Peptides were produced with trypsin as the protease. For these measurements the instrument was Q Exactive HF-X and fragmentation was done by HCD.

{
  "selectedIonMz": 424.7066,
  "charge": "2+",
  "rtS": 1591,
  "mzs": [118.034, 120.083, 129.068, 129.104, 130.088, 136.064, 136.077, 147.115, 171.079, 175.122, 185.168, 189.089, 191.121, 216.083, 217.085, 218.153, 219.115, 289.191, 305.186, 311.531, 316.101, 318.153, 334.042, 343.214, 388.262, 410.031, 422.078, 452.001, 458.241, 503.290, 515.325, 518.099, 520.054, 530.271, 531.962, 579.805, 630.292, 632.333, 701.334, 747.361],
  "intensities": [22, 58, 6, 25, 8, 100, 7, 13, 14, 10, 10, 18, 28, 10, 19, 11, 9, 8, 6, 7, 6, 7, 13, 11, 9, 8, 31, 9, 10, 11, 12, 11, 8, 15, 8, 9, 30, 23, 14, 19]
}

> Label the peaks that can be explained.
147.115  y1
218.153  y2
289.191  y3
388.262  y4
503.290  y5
632.333  y6
747.361  y7
217.085  b2
129.104  y1-H2O
130.088  y1-NH3
189.089  a2

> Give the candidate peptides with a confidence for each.
TDEDVAAK
Confidence: firm, 99%

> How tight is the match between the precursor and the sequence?
theoretical_mz=424.7034; error=+7.4 ppm.

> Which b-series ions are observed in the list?
b2.

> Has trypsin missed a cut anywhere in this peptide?
No.

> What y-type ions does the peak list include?
y1, y2, y3, y4, y5, y6 and y7.